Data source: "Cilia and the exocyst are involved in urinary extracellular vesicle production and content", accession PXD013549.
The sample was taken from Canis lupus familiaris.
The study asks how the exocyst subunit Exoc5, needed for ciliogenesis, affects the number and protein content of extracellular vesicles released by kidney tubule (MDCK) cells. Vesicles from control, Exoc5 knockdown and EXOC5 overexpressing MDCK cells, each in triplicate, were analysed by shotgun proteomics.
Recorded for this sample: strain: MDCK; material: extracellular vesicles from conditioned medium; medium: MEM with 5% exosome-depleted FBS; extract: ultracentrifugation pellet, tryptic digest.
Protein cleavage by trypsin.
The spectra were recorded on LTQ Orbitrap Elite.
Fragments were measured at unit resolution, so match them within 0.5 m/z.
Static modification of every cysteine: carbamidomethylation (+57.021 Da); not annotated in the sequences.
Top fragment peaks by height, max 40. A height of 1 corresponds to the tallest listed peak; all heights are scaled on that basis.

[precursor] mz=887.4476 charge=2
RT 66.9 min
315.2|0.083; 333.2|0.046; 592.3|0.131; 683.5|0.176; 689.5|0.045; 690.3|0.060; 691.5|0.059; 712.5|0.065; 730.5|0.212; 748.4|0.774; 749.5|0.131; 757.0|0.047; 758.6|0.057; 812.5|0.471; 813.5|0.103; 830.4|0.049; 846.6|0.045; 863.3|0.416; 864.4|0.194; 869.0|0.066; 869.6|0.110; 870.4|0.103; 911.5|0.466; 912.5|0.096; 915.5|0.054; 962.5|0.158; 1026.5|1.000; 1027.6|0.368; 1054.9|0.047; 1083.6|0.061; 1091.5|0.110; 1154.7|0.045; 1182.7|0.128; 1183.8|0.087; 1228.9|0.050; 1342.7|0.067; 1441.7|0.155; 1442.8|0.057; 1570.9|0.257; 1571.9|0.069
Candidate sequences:
  AQDRIVEVN[Deamidated]GVCVEGK - high
Mods: deamidation on N9; Theoretical neutral mass: 1772.8727 Da; Precursor error: +4.5 ppm; Cleavages seen: 10 of 15; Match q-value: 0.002
Fragment ions: 1026.5 = b9, 748.4 = y7, 812.5 = b7, 911.5 = b8, 863.3 = y8, 1027.6 = b9 isotope, 1570.9 = b14, 730.5 = y13++, 864.4 = y8 isotope, 683.5 = b6, 962.5 = y9, 1441.7 = b13, 592.3 = y5, 749.5 = y7 isotope, 1182.7 = b11, 1091.5 = y10, 813.5 = b7 isotope, 912.5 = b8 isotope, 1183.8 = b11 isotope, 315.2 = b3, 1571.9 = b14 isotope, 1342.7 = b12, 1083.6 = b10, 333.2 = y3, 1154.7 = a11